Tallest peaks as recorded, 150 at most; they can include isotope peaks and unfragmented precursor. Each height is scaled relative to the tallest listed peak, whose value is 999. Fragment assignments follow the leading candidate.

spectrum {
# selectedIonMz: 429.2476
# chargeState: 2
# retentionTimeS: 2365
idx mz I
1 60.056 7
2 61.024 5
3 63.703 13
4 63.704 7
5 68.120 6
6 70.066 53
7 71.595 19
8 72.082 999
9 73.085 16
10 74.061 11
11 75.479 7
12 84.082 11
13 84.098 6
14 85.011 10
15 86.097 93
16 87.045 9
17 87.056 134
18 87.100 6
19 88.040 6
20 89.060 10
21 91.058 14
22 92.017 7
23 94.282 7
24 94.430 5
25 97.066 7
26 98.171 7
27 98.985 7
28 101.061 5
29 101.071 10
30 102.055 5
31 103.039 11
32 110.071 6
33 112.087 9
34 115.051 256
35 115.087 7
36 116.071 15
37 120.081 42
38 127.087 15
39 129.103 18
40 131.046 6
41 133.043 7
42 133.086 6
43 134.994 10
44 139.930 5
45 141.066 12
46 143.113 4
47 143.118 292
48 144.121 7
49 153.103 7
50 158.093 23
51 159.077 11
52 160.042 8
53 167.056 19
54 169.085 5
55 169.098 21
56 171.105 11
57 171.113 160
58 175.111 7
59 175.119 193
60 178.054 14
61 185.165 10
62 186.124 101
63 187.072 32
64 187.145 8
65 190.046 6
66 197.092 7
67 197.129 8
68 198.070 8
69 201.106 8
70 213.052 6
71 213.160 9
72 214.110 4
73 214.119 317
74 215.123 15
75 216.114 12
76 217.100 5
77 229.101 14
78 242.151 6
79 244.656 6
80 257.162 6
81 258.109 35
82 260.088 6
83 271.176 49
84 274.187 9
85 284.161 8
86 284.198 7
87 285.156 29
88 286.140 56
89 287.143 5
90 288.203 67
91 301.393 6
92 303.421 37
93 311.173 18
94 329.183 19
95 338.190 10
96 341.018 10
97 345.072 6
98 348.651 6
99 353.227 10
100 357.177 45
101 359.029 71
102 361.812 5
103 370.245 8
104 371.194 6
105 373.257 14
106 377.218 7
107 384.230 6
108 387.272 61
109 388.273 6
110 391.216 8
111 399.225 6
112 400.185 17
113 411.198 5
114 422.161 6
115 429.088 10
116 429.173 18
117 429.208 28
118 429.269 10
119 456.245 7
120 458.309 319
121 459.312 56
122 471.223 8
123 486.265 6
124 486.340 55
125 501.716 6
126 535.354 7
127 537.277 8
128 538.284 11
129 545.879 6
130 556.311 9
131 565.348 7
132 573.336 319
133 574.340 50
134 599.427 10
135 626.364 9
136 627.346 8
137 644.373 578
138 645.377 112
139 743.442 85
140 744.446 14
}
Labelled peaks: 72.082 -> imm V, 644.373 -> y6, 458.309 -> y4, 573.336 -> y5, 214.119 -> b2, 143.118 -> internal-VA-CO, 115.051 -> b1, 175.119 -> y1, 171.113 -> internal-VA, 87.056 -> a1, 645.377 -> y6 13C, 186.124 -> a2, 86.097 -> imm L/I, 743.442 -> y7, 288.203 -> y2, 387.272 -> y3, 459.312 -> y4 13C, 286.140 -> internal-VAD, 574.340 -> y5 13C, 271.176 -> y2-NH3, 357.177 -> internal-VADA, 258.109 -> internal-ADA, 187.072 -> internal-AD, 285.156 -> b3, 158.093 -> y1-NH3, 400.185 -> b4, 73.085 -> imm V 13C, 215.123 -> b2 13C, 744.446 -> y7 13C, 159.077 -> internal-AD-CO, 185.165 -> internal-VL-CO, 213.160 -> internal-VL, 112.087 -> imm R-NH3, 556.311 -> y5-NH3, 626.364 -> y6-H2O, 370.245 -> y3-NH3, 627.346 -> y6-NH3, 471.223 -> b5, 284.198 -> internal-AVL, 144.121 -> internal-VA-CO 13C, 399.225 -> internal-DAVL, 257.162 -> a3, 88.040 -> imm D, 87.100 -> imm L/I 13C, 388.273 -> y3 13C, 287.143 -> internal-VAD 13C
Proposed peptide: [Carbamyl]-AVADAVLR
Estimated confidence: 90%
Modified residues: carbamylation on the N-terminus
Precursor error: +4.6 ppm
Protein: Chaperone protein ClpB (clpB, A0A0S4KRL9)
Position in protein: 581-588
Precursor neutral mass: 856.481 Da
Residues the ladder does not order: none

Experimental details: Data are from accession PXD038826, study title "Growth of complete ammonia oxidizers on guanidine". This one is from Candidatus Nitrospira inopinata. Proteolysis: trypsin. Acquired on Q Exactive HF with HCD.